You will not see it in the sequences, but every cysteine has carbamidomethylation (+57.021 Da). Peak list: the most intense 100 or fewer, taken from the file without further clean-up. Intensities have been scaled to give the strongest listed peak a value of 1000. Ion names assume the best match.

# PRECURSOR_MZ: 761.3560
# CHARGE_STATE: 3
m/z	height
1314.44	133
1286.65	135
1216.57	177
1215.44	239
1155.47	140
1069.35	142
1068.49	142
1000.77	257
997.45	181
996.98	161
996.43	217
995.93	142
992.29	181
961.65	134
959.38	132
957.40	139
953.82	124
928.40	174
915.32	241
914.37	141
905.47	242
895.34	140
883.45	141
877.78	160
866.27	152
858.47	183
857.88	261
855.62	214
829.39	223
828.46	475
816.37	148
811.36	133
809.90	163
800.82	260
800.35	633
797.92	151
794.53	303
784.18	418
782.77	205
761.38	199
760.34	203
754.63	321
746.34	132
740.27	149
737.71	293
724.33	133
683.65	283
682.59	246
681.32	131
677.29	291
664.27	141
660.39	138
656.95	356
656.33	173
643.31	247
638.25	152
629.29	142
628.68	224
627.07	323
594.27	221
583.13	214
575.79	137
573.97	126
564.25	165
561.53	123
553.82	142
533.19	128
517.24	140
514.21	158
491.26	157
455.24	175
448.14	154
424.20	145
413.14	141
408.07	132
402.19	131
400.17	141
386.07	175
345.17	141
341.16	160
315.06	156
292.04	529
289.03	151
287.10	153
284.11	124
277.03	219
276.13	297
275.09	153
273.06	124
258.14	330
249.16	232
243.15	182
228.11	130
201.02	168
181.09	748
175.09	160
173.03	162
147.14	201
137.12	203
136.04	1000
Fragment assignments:
mz,ion
136.04,imm. Y
800.35,y13 2+
292.04,b2
258.14,y2-H2O
794.53,b13-H2O 2+
276.13,y2
677.29,y5
857.88,y14 2+
905.47,y7-H2O or y15-H2O 2+
147.14,y1
455.24,b3
275.09,b2-NH3
740.27,b6
1068.49,b17 2+
995.93,y16 2+
883.45,b14 2+
914.37,y15 2+
517.24,y4
Match: YQYIDGYRDGQFVCQIEK
Chance of being right: 99%
Mods: only the fixed ones | Monoisotopic mass: 2281.0474 Da | Matched intensity: 25% | Cleavages seen: 9 of 17 | Species: Trichodesmium erythraeum | Measured neutral mass: 2281.046 Da

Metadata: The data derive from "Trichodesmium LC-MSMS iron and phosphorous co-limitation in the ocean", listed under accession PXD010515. The sample is from Trichodesmium erythraeum IMS101. Sample details: strain: IMS101. The peptides result from digestion with trypsin. The peptides were measured on Orbitrap Fusion. Expect fragment mass errors of up to 0.5 m/z.